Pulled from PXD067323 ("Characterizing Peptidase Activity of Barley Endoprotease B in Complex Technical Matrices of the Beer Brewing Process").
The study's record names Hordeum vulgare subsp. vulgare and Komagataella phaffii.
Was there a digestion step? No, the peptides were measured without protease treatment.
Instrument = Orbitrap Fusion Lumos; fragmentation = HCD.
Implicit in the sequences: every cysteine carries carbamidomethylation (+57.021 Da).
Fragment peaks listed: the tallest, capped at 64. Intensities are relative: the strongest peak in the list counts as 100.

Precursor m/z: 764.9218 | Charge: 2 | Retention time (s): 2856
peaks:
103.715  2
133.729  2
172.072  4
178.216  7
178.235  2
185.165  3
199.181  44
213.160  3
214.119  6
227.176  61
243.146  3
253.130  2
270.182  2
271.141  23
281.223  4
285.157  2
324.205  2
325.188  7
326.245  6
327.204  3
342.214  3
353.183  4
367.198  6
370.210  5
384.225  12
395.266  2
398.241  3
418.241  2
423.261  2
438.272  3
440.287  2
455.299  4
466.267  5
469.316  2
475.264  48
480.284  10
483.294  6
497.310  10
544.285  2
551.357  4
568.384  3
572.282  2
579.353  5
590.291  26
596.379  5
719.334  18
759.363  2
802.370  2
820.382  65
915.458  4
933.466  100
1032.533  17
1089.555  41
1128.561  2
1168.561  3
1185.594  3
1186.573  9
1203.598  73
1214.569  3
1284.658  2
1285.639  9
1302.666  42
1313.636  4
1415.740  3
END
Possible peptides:
* ILVNGVITEDGSRVG, probability 99%
Monoisotopic mass: 1527.8257 Da
Intensity explained: 88%
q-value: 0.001
Protein's organism: Hordeum vulgare
Precursor neutral mass: 1527.829 Da
Assignments: 933.466 -> y9; 1203.598 -> y12; 820.382 -> y8; 227.176 -> b2; 475.264 -> y5; 199.181 -> a2; 1302.666 -> y13; 1089.555 -> y11; 590.291 -> y6; 271.141 -> int VNG; 719.334 -> y7; 1032.533 -> y10; 384.225 -> int LVNG; 480.284 -> b5-NH3; 497.310 -> b5; 1285.639 -> y13-NH3; 1186.573 -> y12-NH3; 326.245 -> b3; 214.119 -> int VN; 370.210 -> int VNGV; 596.379 -> b6; 579.353 -> b6-NH3; 915.458 -> y9-H2O; 172.072 -> int NG; 213.160 -> int LV; 1415.740 -> y14; 327.204 -> int LVN; 185.165 -> int LV-CO; 1185.594 -> y12-H2O; 568.384 -> a6; 418.241 -> y4; 270.182 -> int GVI; 572.282 -> y6-H2O; 469.316 -> a5; 802.370 -> y8-H2O; 440.287 -> b4; 1284.658 -> y13-H2O; 423.261 -> b4-NH3